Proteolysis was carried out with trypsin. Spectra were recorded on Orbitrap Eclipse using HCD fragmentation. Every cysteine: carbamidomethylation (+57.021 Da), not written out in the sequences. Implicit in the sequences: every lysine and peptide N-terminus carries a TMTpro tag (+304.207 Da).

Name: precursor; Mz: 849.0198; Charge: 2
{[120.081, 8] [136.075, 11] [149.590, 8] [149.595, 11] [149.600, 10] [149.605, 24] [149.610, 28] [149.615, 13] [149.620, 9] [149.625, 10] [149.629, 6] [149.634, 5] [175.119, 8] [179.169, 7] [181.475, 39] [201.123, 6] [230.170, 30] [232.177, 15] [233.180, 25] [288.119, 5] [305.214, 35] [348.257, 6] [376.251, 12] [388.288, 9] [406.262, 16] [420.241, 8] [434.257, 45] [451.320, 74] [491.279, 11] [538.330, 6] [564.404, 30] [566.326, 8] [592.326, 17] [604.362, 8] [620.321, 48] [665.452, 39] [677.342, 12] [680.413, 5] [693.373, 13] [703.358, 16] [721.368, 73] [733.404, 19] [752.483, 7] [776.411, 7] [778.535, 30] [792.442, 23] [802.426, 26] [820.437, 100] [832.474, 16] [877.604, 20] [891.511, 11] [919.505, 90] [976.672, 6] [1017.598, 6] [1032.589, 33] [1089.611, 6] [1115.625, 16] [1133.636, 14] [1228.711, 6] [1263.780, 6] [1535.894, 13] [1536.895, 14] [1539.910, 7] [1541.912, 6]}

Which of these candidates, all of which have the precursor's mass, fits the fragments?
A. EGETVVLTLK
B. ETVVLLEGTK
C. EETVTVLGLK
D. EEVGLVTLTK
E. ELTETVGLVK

Choice A, EGETVVLTLK. The b and y ion matches total 15 for A, 3 for B, 5 for C, 6 for D and 3 for E.

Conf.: 99%
Assignments:
- 820.437: b5
- 919.505: b6
- 451.320: y1
- 721.368: b4
- 620.321: b3
- 434.257: b1
- 665.452: y3
- 305.214: intact tag
- 1032.589: b7
- 564.404: y2
- 778.535: y4
- 802.426: b5-H2O
- 792.442: a5
- 877.604: y5
- 592.326: a3
- 1115.625: b8-H2O
- 703.358: b4-H2O
- 406.262: a1
- 1133.636: b8
- 693.373: a4
- 891.511: a6
- 491.279: b2
- 1228.711: b9-H2O
- 976.672: y6
- 1263.780: y9
- 201.123: internal-TV
- 288.119: internal-GET